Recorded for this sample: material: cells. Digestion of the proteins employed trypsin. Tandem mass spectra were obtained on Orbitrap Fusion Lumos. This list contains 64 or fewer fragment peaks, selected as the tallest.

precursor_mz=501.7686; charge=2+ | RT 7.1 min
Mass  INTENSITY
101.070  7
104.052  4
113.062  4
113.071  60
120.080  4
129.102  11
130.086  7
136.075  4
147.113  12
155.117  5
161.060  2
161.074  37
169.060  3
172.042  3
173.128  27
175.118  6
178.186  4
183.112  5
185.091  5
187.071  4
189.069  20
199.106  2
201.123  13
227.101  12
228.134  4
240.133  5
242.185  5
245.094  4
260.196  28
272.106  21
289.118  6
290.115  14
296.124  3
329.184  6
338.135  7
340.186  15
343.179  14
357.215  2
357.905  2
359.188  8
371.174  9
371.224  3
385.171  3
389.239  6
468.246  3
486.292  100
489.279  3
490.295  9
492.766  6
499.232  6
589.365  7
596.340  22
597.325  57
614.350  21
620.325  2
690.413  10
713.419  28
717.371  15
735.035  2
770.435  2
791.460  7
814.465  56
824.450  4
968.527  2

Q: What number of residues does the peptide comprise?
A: 9 amino acid residues.

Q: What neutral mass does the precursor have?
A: Evaluating 2 × (m/z − 1.00728) gives 1001.523 Da.

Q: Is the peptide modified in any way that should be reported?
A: None to report.

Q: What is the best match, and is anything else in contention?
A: GMTVQPELK, confident

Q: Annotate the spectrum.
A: 486.292 = y4+, 597.325 = y5-NH3+, 814.465 = y7+, 161.074 = a2+, 713.419 = y6+, 260.196 = y2+, 173.128 = TV-CO internal, 596.340 = y5-H2O+, 614.350 = y5+, 272.106 = b3-H2O+, 189.069 = b2+, 340.186 = PEL internal, 290.115 = b3+, 201.123 = TV internal, 147.113 = y1+, 227.101 = PE internal, 129.102 = y1-H2O+, 371.174 = b4-H2O+, 130.086 = y1-NH3+, 101.070 = imm(Q), 389.239 = y3+, 329.184 = TVQ internal, 499.232 = b5-H2O+, 492.766 = precursor-H2O++, 242.185 = y2-H2O+, 183.112 = TV-H2O internal, 104.052 = imm(M), 228.134 = VQ internal, 371.224 = y3-H2O+, 468.246 = QPEL internal, 199.106 = PE-CO internal, 357.215 = y6++

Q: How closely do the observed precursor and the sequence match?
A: The m/z calculates to 501.7681, so the error is +1.1 ppm.

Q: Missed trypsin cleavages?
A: None.

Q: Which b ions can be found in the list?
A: b2 and b3.